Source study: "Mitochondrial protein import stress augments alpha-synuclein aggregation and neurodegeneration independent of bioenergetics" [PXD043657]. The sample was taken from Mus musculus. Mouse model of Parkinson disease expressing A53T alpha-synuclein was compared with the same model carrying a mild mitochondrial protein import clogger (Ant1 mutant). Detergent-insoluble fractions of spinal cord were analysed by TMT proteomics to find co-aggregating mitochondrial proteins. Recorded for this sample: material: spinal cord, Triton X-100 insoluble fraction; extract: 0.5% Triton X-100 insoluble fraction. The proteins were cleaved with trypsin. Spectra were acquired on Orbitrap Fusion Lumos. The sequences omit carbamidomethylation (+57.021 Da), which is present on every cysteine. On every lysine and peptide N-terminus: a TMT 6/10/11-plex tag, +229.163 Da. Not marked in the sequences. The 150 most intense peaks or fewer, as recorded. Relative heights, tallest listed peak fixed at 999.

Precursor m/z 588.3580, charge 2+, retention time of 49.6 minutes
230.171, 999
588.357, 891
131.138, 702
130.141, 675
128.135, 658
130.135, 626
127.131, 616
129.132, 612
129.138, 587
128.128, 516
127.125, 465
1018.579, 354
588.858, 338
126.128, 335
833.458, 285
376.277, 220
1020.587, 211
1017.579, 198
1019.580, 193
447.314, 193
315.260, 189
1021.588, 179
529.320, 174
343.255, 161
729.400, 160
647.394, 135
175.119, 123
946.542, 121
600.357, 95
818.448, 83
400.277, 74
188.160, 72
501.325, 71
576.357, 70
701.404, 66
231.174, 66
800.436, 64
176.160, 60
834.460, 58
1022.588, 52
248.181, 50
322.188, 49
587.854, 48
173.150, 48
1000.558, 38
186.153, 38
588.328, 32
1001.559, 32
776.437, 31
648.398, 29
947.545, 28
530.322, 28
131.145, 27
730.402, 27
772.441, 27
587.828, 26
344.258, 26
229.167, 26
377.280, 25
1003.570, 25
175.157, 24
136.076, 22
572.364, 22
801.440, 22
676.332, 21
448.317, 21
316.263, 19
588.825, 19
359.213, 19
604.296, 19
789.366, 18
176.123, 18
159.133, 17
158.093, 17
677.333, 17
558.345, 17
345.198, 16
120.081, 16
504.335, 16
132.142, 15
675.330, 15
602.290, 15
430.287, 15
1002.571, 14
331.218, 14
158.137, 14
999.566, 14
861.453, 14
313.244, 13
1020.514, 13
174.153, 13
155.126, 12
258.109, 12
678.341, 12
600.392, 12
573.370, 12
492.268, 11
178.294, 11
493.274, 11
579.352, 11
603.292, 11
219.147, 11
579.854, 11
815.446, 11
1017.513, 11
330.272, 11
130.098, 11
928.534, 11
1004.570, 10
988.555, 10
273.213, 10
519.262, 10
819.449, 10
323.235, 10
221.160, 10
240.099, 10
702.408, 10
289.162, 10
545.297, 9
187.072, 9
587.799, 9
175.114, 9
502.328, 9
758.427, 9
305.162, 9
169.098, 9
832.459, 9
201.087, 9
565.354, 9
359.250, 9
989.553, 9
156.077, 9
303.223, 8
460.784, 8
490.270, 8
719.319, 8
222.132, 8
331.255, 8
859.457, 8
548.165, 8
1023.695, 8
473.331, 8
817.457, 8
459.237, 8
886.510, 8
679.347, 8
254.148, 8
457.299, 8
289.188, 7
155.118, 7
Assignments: [(126.128, "reporter"), (127.125, "reporter"), (127.131, "reporter"), (128.128, "reporter"), (128.135, "reporter"), (129.132, "reporter"), (129.138, "reporter"), (130.135, "reporter"), (130.141, "reporter"), (131.138, "reporter"), (131.145, "reporter"), (132.142, "reporter isotope"), (230.171, "cleaved tag"), (231.174, "cleaved tag isotope"), (240.099, "int(GEA-H2O)"), (258.109, "int(GEA)"), (315.260, "a1"), (316.263, "a1 isotope"), (343.255, "b1"), (344.258, "b1 isotope"), (359.250, "y1-NH3"), (376.277, "y1"), (377.280, "y1 isotope"), (400.277, "b2"), (430.287, "y2-NH3"), (447.314, "y2"), (448.317, "y2 isotope"), (501.325, "a3"), (502.328, "a3 isotope"), (529.320, "b3"), (530.322, "b3 isotope"), (558.345, "y3-H2O"), (572.364, "a4"), (573.370, "a4 isotope"), (576.357, "y3"), (579.352, "precursor-H2O++"), (579.854, "precursor-H2O++ isotope"), (588.357, "precursor++"), (588.858, "precursor++ isotope"), (600.357, "b4"), (647.394, "y4"), (648.398, "y4 isotope"), (701.404, "a5"), (702.408, "a5 isotope"), (729.400, "b5"), (730.402, "b5 isotope"), (758.427, "y5-H2O"), (772.441, "a6"), (776.437, "y5"), (800.436, "b6"), (801.440, "b6 isotope"), (815.446, "y6-H2O"), (833.458, "y6"), (834.460, "y6 isotope")]
Possible sequences: {"IGEAEAK": "99%"}
Mods: only the fixed ones; Formula: C46[13C]8H92N10[15N]2O16; Calculated monoisotopic mass: 1174.6963 Da; Mass error: +4.3 ppm; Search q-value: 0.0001; Order not fixed by the main ion series: none